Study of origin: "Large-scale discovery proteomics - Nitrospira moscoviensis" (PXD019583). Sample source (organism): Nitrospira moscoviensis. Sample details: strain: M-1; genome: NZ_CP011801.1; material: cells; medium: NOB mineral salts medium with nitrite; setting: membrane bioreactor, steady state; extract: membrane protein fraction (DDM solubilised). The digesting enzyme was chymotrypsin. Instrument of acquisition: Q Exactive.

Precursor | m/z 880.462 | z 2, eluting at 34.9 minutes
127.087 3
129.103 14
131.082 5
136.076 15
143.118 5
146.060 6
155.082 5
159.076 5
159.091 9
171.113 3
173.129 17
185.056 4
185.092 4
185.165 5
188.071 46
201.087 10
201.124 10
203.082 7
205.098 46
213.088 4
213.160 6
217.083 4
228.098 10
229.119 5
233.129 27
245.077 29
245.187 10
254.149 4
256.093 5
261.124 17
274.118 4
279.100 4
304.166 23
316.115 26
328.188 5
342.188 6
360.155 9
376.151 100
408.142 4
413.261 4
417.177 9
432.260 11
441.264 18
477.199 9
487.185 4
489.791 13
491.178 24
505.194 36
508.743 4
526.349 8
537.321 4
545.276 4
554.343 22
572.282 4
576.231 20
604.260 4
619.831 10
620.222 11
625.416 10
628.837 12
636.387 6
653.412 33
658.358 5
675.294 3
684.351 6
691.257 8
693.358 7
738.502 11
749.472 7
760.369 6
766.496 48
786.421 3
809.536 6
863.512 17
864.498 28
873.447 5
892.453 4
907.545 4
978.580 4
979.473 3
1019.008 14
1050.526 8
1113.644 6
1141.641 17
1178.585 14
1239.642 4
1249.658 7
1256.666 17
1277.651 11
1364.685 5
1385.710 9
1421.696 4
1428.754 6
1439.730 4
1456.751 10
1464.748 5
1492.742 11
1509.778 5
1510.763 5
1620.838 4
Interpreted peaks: 205.098 (y1 +W); 304.166 (y2 +V); 342.188 (b3 +QGR); 554.343 (b5 +VI); 653.412 (b6 +V); 766.496 (b7 +L); 978.580 (b9 +DP); 489.791 (b9^2); 1141.641 (b10 +Y); 1256.666 (b11 +D); 628.837 (b11^2); 1385.710 (b12 +E); 693.358 (b12^2); 1456.751 (b13 +A); 537.321 (b5-NH3); 636.387 (b6-NH3); 749.472 (b7-NH3); 863.512 (b8-H2O); 864.498 (b8-NH3); 432.260 (b8-H2O^2); 1239.642 (b11-NH3); 619.831 (b11-H2O^2); 684.351 (b12-H2O^2); 1439.730 (b13-NH3); 526.349 (a5); 625.416 (a6); 738.502 (a7); 1113.644 (a10); 1428.754 (a13); 316.115 (int DEA); 328.188 (int VLD); 376.151 (int DPY); 408.142 (int YDE); 491.178 (int DPYD); 505.194 (int PYDE); 576.231 (int PYDEA); 136.076 (imm Y); 159.091 (imm W)
Best match: QGRVIVLDPYDEAVW (confidence 90%)
Formula: C81H122N20O24
Share of listed intensity explained: 57%
Protein match: Uncharacterized protein (NITMOv2_4475, A0A0K2GIZ3)
Location: 46-60